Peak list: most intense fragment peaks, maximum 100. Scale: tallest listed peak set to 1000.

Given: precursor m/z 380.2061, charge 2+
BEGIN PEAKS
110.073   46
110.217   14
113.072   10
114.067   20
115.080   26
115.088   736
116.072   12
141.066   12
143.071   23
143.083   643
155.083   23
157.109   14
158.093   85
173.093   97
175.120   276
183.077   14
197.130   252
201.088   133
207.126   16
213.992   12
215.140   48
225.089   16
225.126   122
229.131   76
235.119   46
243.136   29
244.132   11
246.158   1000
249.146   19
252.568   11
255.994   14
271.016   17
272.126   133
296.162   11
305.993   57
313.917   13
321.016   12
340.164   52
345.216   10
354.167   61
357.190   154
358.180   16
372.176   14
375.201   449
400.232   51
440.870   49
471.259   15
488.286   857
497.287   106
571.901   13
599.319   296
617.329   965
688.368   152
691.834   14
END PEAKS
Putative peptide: AAELEAR (0.99)
Formula: C31H54N10O12
Mass error: +7.1 ppm
Bond coverage: 6 of 6
Organism: Homo sapiens
Residues whose order the peaks leave open: none
Peak identities: y1+ +R at 175.120, y2+ +A at 246.158, y3+ +E at 375.201, y4+ +L at 488.286, y5+ +E at 617.329, y6+ +A at 688.368, b2+ +AA at 143.083, b3+ +E at 272.126, y1-H2O+ at 157.109, y1-NH3+ at 158.093, y2-NH3+ at 229.131, y3-H2O+ at 357.190, y4-NH3+ at 471.259, y5-H2O+ at 599.319, a2+ at 115.088, a3+ at 244.132, internal-AE-CO at 173.093, internal-AE-H2O at 183.077, internal-AE at 201.088, internal-EL-CO at 215.140, internal-EL-H2O at 225.126, internal-EL at 243.136

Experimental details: Sample: Homo sapiens. Protease for the digest: trypsin. Note that fragmentation was by HCD.